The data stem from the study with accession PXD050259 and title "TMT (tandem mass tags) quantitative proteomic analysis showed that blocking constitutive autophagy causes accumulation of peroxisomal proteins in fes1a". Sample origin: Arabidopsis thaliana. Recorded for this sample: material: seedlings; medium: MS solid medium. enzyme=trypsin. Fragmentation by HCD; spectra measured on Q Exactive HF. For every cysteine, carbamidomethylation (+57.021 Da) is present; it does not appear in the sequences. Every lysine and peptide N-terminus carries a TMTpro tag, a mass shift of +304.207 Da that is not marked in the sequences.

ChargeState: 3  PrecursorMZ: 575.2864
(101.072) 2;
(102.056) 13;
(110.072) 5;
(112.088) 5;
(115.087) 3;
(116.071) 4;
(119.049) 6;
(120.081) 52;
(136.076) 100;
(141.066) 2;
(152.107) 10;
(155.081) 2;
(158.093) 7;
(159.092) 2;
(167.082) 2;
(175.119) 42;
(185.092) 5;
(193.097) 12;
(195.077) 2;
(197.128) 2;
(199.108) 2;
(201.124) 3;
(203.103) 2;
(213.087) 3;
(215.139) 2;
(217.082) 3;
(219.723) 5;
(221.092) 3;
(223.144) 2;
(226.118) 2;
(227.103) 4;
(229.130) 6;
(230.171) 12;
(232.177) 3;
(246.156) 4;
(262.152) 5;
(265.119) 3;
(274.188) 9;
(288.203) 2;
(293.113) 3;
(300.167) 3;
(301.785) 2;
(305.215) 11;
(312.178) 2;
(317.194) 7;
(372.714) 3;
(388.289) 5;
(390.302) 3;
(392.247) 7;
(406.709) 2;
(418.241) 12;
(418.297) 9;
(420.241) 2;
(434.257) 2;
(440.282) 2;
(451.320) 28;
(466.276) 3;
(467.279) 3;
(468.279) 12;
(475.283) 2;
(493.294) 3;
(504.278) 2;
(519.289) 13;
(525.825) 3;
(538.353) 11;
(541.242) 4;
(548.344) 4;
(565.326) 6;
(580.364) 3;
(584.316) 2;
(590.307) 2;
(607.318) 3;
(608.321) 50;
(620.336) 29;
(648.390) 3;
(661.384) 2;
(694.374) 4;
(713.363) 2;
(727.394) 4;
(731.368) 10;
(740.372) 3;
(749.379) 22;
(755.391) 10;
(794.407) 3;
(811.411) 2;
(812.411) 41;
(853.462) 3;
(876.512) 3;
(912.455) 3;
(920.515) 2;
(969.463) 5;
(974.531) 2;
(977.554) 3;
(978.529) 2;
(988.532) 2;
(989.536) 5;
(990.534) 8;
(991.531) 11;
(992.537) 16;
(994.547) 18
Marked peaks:
102.06: Imm-E
112.09: Imm-R-NH3
120.08: Imm-F
136.08: Imm-Y
158.09: y1-NH3
175.12: y1
185.09: int(TT-H2O)
193.10: int(GY-CO)
203.10: int(TT)
217.08: int(TD)
221.09: int(GY)
229.13: y2-NH3
246.16: y2
265.12: int(YE-CO)
293.11: int(YE)
300.17: y3-NH3
305.22: whole tag
317.19: y3
392.25: b1
418.24: y4
475.28: b2-H2O
493.29: b2
519.29: y5
590.31: b3-H2O
608.32: b3
620.34: y6
727.39: a4
731.37: y7-H2O
749.38: y7
755.39: b4
794.41: b5-H2O
812.41: b5
969.46: y9
Putative peptide: STDFGYETTTAAR
Estimated confidence: almost certain, 99%
Could also be: none close
Modifications: only the fixed ones; Chemical formula: C68[13C]7H115N17[15N]2O27; Precursor error: -0.7 ppm; Precursor neutral mass: 1722.837 Da; Order not fixed by the main ion series: none